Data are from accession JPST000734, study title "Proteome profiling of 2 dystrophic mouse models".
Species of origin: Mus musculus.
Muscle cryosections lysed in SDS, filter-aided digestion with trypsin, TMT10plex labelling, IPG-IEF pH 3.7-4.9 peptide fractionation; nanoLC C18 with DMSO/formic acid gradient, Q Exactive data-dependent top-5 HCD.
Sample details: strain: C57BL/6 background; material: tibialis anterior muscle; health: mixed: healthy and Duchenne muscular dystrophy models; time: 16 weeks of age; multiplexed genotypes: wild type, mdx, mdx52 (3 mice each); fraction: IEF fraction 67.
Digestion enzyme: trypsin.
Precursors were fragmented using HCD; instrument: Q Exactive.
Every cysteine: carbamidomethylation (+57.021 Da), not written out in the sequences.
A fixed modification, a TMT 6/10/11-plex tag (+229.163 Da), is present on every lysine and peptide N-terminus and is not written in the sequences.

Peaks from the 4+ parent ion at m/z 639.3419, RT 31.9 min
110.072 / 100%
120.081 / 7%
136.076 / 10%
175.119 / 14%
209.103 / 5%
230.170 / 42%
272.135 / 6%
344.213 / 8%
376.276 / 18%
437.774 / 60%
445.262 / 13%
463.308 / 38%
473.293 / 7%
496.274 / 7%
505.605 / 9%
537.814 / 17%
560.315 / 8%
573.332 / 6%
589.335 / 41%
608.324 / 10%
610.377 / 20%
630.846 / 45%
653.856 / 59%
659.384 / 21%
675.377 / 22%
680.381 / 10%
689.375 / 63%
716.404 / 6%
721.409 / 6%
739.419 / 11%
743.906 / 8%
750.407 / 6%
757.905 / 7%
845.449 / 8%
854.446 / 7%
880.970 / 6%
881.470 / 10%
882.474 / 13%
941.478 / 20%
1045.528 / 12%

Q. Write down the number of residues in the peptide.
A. The peptide is 16 residues long.

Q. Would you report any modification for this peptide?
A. Negative.

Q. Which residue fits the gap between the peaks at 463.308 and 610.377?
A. Between the peaks lies a gap of 147.069, matching phenylalanine (F), for which the residue mass is 147.068.

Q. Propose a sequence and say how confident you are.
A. NTYPKDEAHVSDEFSK
Confidence in the match: firm, 99%

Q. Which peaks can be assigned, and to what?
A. 110.072: immonium H, 689.375: b8++, 653.856: b7++, 230.170: whole tag, 589.335: b6++, 463.308: y2, 941.478: y6, 610.377: y3, 376.276: y1, 445.262: b2, 739.419: y4, 136.076: immonium Y, 608.324: b3, 505.605: b9+++, 344.213: b1, 757.905: b9++, 473.293: int(KD), 854.446: y5, 120.081: immonium F, 721.409: y4-H2O, 209.103: int(AH)

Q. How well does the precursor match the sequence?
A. m/z calculated: 639.3403. Resulting error: +2.6 ppm.

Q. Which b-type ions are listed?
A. b1, b2, b3, b6, b7, b8 and b9.

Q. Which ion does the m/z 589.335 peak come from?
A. Ion b6++ is the peak at m/z 589.335: the first 6 residues (NTYPKD), charge 2+.